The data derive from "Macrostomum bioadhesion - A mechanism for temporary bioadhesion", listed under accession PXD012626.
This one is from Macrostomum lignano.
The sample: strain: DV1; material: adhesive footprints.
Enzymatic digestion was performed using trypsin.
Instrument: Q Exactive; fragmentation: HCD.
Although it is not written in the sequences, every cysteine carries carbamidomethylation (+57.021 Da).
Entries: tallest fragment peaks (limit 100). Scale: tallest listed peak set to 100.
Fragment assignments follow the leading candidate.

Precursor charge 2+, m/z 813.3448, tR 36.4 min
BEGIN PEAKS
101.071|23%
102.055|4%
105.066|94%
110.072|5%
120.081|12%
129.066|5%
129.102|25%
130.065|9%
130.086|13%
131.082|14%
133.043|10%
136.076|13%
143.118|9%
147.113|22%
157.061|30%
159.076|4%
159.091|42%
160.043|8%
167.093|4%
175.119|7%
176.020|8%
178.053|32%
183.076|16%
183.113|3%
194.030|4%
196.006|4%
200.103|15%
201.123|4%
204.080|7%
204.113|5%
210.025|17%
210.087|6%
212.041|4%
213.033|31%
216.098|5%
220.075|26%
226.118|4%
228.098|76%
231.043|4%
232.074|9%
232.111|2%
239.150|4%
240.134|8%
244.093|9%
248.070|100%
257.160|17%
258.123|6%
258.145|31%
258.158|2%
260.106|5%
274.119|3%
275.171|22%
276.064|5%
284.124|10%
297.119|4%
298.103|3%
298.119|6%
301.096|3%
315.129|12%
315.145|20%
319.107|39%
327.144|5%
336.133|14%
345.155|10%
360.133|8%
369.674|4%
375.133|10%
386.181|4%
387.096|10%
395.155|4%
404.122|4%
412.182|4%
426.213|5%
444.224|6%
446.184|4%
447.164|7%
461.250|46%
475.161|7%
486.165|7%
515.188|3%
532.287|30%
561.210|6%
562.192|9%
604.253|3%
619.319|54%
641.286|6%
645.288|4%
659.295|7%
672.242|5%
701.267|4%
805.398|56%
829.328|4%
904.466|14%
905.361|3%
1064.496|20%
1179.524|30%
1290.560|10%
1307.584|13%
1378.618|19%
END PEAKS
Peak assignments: imm. Q at 101.071 | y1-18 at 129.102 | y1-17 at 130.086 | int. SA-28 at 131.082 | imm. C(cam) at 133.043 | y1 at 147.113 | int. SA at 159.076 | imm. W at 159.091 | int. AQ at 200.103 | int. CA-28 at 204.080 | int. QD-28 at 216.098 | a2 at 220.075 | int. CA at 232.074 | int. CV-28 at 232.111 | int. QD at 244.093 | b2 at 248.070 | y2-18 at 257.160 | int. AW at 258.123 | y2-17 at 258.145 | int. CV at 260.106 | int. WS at 274.119 | y2 at 275.171 | int. DC at 276.064 | b3-18 at 301.096 | int. AQD at 315.129 | int. WQ at 315.145 | b3 at 319.107 | int. WSA-18 at 327.144 | int. WSA at 345.155 | int. CAQ at 360.133 | int. DCV at 375.133 | int. AWQ at 386.181 | int. QDC at 404.122 | y3-17 at 444.224 | int. CVW at 446.184 | b4 at 447.164 | y3 at 461.250 | int. CAQD at 475.161 | y4 at 532.287 | int. DCVW at 561.210 | b5 at 562.192 | y5 at 619.319 | y10-18(2+) at 645.288 | y6 at 805.398 | y7 at 904.466 | y8 at 1064.496 | y9 at 1179.524 | y10-17 at 1290.560 | y10 at 1307.584 | y11 at 1378.618
Shortlist:
- SCAQDCVWSAWQK (confidence 99%)
PTMs: only the fixed ones; Elemental formula: C69H100N20O22S2; Calculated mass: 1624.6762 Da; Precursor mass error: -0.7 ppm; Bonds covered: 11 of 12; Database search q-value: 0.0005; Observed mass: 1624.675 Da; Residues whose order the peaks leave open: S1-C2